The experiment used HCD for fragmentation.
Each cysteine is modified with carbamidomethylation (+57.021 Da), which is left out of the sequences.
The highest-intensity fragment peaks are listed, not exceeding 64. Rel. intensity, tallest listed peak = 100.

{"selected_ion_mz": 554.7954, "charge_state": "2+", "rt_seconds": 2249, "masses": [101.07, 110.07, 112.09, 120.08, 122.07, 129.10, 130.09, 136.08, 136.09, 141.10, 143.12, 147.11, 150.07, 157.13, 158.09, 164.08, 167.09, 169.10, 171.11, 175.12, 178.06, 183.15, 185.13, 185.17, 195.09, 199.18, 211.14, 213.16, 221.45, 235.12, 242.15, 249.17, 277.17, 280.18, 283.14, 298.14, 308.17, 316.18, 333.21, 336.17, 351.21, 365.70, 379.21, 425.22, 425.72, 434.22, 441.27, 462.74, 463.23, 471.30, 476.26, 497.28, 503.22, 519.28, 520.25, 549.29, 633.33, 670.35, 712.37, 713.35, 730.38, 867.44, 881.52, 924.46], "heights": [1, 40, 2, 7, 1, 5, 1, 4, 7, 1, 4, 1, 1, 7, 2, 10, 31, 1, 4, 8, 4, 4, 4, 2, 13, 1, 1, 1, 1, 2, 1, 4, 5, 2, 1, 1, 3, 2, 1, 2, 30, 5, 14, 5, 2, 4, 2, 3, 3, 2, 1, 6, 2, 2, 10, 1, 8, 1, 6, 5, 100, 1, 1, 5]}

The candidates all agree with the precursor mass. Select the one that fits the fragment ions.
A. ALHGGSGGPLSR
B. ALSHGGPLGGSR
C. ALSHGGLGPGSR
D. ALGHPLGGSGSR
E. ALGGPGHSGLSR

D, i.e. ALGHPLGGSGSR.

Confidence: 99%
Explained peaks: 175.12: y1 | 463.23: y5 | 520.25: y6 | 633.33: y7 | 730.38: y8 | 365.70: y8^2 | 867.44: y9 | 434.22: y9^2 | 924.46: y10 | 462.74: y10^2 | 519.28: y11^2 | 185.13: b2 | 242.15: b3 | 379.21: b4 | 476.26: b5 | 158.09: y1-17 | 503.22: y6-17 | 712.37: y8-18 | 425.22: y9-18^2 | 425.72: y9-17^2 | 157.13: a2 | 351.21: a4 | 143.12: int. LG-28 | 167.09: int. GH-28 | 171.11: int. LG | 183.15: int. PL-28 | 195.09: int. GH | 211.14: int. PL | 235.12: int. HP | 308.17: int. LGH | 110.07: H immonium | 112.09: R-17 immonium